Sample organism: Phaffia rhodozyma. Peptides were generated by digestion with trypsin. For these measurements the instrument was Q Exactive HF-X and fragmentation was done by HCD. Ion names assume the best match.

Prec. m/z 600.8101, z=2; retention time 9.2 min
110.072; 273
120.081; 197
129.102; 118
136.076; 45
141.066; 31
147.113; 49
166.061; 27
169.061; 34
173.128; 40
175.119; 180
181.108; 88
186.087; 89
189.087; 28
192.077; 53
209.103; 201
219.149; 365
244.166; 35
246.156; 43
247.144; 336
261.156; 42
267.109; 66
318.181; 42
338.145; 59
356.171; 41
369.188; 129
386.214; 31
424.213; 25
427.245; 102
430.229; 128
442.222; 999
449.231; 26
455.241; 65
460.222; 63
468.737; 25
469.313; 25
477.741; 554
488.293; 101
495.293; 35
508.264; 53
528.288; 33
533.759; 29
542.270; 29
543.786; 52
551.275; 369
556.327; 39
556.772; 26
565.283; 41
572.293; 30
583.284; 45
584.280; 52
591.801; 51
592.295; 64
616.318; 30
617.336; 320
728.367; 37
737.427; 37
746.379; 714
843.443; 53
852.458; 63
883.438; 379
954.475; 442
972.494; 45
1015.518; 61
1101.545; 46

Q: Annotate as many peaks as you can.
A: immonium H = 110.072; immonium F = 120.081; y1 = 175.119; internal-AH-CO = 181.108; internal-AH = 209.103; a2 = 219.149; y2 = 246.156; b2 = 247.144; internal-HE = 267.109; b3 = 318.181; internal-AHE = 338.145; internal-FAH = 356.171; a4 = 427.245; y6++ = 442.222; b4 = 455.241; y7-H2O++ = 468.737; y7++ = 477.741; y3 = 488.293; y8-H2O++ = 542.270; y8++ = 551.275; b5 = 584.280; parent-H2O++ = 591.801; parent-NH3++ = 592.295; y4 = 617.336; y5-H2O = 728.367; y5 = 746.379; y6 = 883.438; y7 = 954.475; y8 = 1101.545

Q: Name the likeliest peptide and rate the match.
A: VFAHEEK(gg)AR
Match probability: 99%
Alternatives: none

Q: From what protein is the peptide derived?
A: Uncharacterized protein (A0A0F7SGZ2), residues 385 to 393.